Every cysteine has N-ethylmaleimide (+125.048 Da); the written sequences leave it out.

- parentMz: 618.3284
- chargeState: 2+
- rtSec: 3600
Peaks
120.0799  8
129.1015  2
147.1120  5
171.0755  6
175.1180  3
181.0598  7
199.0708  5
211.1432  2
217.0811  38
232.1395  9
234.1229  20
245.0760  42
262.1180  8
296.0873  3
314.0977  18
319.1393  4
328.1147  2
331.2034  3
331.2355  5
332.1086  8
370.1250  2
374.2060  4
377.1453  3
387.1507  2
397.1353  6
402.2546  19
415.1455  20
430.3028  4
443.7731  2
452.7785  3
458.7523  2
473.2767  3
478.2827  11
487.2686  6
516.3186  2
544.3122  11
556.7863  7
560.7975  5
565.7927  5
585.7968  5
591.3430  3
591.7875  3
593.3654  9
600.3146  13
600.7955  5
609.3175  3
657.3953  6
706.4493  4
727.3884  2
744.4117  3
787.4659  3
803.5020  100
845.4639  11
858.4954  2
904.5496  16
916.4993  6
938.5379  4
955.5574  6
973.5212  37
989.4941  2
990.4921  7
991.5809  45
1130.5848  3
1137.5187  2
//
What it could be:
#1 DESTPIYVAIK [99%]
Molecular formula: C56H90N12O19; Bond coverage: 8 of 10; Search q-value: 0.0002; Measured neutral mass: 1234.642 Da
Fragment annotation: 129.1015 (y1-H2O), 147.1120 (y1), 211.1432 (int. PI), 217.0811 (a2), 245.0760 (b2), 314.0977 (b3-H2O), 331.2355 (y3), 332.1086 (b3), 374.2060 (int. PIY), 402.2546 (y7^2), 415.1455 (b4-H2O), 430.3028 (y4), 443.7731 (y8-H2O^2), 452.7785 (y8^2), 473.2767 (int. PIYV), 544.3122 (int. PIYVA), 593.3654 (y5), 609.3175 (parent-H2O^2), 657.3953 (int. PIYVAI), 706.4493 (y6), 803.5020 (y7), 904.5496 (y8), 991.5809 (y9)

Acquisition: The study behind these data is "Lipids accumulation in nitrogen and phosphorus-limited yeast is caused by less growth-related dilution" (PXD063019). The study's record names Yarrowia lipolytica and Rhodotorula toruloides. Sample conditions: strain: IFO0880; material: cells; method: label-free data-dependent acquisition, Orbitrap Fusion Lumos. Proteins were proteolysed with trypsin. The spectra were recorded with HCD fragmentation.